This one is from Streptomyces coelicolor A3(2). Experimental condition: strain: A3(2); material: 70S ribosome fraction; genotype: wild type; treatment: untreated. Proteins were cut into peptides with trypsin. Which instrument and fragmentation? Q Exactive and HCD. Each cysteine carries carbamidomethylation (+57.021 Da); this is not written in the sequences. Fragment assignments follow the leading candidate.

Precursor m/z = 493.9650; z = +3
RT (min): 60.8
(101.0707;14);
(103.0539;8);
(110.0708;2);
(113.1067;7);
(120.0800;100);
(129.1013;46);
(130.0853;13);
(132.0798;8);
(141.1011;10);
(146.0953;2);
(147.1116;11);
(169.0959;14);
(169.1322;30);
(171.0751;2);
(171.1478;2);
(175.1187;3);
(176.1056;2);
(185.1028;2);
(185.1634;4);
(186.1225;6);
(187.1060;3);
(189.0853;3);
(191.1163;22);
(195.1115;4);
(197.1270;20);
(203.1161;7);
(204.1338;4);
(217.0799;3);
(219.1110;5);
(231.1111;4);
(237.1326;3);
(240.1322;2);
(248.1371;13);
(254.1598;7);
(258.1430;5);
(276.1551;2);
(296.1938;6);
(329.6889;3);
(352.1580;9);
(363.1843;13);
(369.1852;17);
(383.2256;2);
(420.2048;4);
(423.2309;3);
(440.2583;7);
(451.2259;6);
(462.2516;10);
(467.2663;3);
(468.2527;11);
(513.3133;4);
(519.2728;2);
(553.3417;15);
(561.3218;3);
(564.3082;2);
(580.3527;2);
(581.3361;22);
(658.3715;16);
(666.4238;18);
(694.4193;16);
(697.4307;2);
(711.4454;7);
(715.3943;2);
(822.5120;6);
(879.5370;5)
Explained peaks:
ion	m/z
y1 +K	147.1116
y2 +E	276.1551
y3 +S	363.1843
y4 +V	462.2516
y5 +V	561.3218
y6 +P	658.3715
y6^2	329.6889
b2 +PR	254.1598
b3 +D	369.1852
b4 +V	468.2527
b5 +L	581.3361
b6 +L	694.4193
b7 +K	822.5120
y1-18	129.1013
y1-17	130.0853
y2-18	258.1430
b2-17	237.1326
b3-17	352.1580
b4-17	451.2259
b5-17	564.3082
a4	440.2583
a5	553.3417
a6	666.4238
int. PVV	296.1938
int. PVVS	383.2256
Ranked matches: {"PRDVLLKPVVSEK": "99%"}
Formula: C67H118N18O19
Calculated mass: 1478.8821 Da
Share of listed intensity explained: 44%
Cleavages seen: 11 of 12
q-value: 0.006
Protein match: Large ribosomal subunit protein uL23 (rplW, Q9L0D8)
Protein positions: 46-58
Organism: Streptomyces coelicolor
Termini: one end was not made by the enzyme
Residues whose order the peaks leave open: P1-R2